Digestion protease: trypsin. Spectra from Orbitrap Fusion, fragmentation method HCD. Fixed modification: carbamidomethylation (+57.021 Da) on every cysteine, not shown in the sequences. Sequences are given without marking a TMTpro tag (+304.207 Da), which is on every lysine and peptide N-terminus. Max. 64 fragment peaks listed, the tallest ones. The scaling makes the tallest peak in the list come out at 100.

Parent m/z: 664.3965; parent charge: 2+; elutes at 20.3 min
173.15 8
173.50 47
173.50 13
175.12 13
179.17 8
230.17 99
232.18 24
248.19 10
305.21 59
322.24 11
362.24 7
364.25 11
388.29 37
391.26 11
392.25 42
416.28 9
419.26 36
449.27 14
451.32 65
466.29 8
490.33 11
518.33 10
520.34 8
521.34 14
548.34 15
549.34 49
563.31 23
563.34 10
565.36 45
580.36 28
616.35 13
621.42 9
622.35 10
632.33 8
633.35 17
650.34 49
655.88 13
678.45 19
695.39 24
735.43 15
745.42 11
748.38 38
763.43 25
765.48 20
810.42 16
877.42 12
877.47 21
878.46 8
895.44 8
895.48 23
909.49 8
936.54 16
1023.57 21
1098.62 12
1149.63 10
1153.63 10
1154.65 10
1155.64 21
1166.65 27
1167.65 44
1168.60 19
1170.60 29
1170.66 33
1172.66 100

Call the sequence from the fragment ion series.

Neutral mass 1326.778 Da (precursor m/z 664.3965, 2+).

y ladder (C-terminus first), start = water + proton (19.018):
y1 451.32: +432.30 = K(+304.21)
y2 565.36: +114.04 = N
y3 678.45: +113.09 = L/I
y4 765.48: +87.03 = S
y6 936.54: +171.06 = possibly G + N (order not shown)
Between the last y ion and the whole peptide (MH+): 391.25 = S with the terminal +304.21

b series from the N-terminal end, starting value H+ (1.007):
b1 392.25: +391.24 = S with the terminal +304.21
b2 449.27: +57.02 = G
b3 563.31: +114.04 = N
b4 650.34: +87.03 = S
b5 763.43: +113.09 = L/I
b6 877.47: +114.04 = N
Taking water and the last b ion from MH+ leaves 432.31 = K(+304.21)

Match: SGNSLNK, calculated mass 1326.775 Da. The steps do not tell L from I, so the letters chosen there are not shown by the ladders.

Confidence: 0.99
Fragment annotation: 305.21 tag ion | 364.25 a1 | 392.25 b1 | 449.27 b2 | 451.32 y1 | 548.34 y2-NH3 | 563.31 b3 | 565.36 y2 | 622.35 a4 | 632.33 b4-H2O | 650.34 b4 | 655.88 prec-NH3²⁺ | 678.45 y3 | 735.43 a5 | 745.42 b5-H2O | 763.43 b5 | 765.48 y4 | 877.47 b6 | 936.54 y6